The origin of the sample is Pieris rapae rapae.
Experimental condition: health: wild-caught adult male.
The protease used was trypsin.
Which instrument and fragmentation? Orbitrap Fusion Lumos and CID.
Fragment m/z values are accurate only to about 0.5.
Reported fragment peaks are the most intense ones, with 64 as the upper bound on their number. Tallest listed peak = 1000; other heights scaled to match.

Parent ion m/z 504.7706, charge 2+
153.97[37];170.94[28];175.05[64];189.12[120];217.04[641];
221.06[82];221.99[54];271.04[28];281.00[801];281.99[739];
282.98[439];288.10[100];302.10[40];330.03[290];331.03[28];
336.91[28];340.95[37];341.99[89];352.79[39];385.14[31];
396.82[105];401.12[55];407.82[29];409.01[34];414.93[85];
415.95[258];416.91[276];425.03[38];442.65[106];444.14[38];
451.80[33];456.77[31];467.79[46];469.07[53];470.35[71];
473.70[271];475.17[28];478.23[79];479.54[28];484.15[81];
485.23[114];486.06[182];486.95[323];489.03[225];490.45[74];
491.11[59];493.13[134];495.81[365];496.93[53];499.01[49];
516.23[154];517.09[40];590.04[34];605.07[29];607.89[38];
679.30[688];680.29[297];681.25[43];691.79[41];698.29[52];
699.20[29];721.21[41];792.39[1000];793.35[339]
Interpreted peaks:
y6+ 792.39
y5+ 679.30
b2+ 217.04
parent-H2O++ 495.81
y6+ isotope 793.35
y5+ isotope 680.29
b3+ 330.03
y4+ 516.23
b4+ 493.13
a2+ 189.12
y6++ 396.82
y2+ 288.10
y1+ 175.05
y3+ 401.12
b6+ 721.21
y4+ isotope 517.09
a3+ 302.10
b4-H2O+ 475.17
Best hit: SEIYDLLR (99%)
Modifications: none
Calculated monoisotopic mass: 1007.5288 Da
Backbone bonds with an ion: 6 of 7
Measured neutral mass: 1007.527 Da
Order not shown by the fragments: S1-E2